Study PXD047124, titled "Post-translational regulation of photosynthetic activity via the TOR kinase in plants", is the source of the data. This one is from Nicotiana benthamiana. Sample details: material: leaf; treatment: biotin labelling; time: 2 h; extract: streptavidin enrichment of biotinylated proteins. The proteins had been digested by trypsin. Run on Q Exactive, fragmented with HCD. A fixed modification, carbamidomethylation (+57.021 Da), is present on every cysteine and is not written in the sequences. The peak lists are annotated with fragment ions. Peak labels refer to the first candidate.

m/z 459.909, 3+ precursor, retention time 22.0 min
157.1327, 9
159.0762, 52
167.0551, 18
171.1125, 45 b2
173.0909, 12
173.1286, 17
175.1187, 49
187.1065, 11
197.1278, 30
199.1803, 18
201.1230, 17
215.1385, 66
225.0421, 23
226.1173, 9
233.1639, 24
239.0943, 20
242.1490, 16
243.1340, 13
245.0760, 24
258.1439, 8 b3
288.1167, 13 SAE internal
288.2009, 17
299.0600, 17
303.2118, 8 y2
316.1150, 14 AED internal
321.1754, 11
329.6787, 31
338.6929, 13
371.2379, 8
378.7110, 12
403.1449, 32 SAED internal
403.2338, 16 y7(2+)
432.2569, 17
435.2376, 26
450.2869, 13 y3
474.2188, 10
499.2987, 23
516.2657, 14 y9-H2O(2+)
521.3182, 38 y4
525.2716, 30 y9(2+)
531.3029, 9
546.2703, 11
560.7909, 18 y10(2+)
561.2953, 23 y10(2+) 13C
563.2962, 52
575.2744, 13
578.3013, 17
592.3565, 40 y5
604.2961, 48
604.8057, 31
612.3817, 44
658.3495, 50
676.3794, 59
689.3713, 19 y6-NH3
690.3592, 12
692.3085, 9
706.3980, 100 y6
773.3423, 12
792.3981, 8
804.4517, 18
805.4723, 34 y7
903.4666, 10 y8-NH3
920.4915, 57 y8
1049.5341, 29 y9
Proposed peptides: {"GISAEDVNAAFRK": "99%"}
Modified residues: none; Molecular formula: C59H96N18O20; Calculated mass: 1376.7048 Da; Bonds covered: 10 of 12; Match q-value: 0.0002; Precursor neutral mass: 1376.705 Da; Order not shown by the fragments: G1-I2, R12-K13